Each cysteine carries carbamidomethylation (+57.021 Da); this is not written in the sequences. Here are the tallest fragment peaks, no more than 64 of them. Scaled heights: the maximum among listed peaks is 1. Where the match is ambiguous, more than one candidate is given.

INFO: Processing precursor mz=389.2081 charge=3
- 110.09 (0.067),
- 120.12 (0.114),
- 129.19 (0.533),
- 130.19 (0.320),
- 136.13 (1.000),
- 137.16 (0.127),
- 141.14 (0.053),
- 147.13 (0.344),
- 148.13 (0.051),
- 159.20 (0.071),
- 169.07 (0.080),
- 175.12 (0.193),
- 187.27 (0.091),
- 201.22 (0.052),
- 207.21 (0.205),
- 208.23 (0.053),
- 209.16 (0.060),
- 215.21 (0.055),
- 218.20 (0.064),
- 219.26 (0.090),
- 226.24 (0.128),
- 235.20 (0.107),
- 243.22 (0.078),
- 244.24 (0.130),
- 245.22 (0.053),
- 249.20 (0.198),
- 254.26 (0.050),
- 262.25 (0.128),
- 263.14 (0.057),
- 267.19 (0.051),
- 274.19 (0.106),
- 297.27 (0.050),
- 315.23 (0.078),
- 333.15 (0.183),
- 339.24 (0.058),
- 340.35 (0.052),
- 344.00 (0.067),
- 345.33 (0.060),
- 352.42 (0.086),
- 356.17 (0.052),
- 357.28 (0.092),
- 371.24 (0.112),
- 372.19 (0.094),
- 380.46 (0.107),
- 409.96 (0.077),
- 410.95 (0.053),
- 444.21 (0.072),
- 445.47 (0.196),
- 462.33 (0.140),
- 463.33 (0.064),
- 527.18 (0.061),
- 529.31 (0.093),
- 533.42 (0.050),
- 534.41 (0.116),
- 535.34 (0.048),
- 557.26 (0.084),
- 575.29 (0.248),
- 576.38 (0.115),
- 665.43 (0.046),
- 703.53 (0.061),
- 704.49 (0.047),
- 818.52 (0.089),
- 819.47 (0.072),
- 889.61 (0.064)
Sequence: IYADKLEADK
How sure: 50%
Competing matches: LYADKLEADK [50%]
The sequence fits with Ile and with Leu.
Precursor neutral mass: 1164.602 Da
Interpreted peaks for the leading candidate: 129.19 (y1-H2O) | 136.13 (immonium Y) | 147.13 (y1) | 235.20 (y6^3) | 244.24 (y2-H2O) | 249.20 (a2) | 262.25 (y2) | 315.23 (y3-H2O) | 333.15 (y3) | 352.42 (y6^2) | 409.96 (y7^2) | 445.47 (y8^2) | 462.33 (y4) | 575.29 (y5) | 576.38 (y5 13C) | 703.53 (y6) | 818.52 (y7) | 889.61 (y8)

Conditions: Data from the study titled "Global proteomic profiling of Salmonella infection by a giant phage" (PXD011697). Source species: Salmonella phage SPN3US. The sample: material: cells; medium: M9CA medium with glucose. Proteolysis: trypsin. MS/MS acquired on Orbitrap Fusion Lumos. Expect fragment mass errors of up to 0.5 m/z.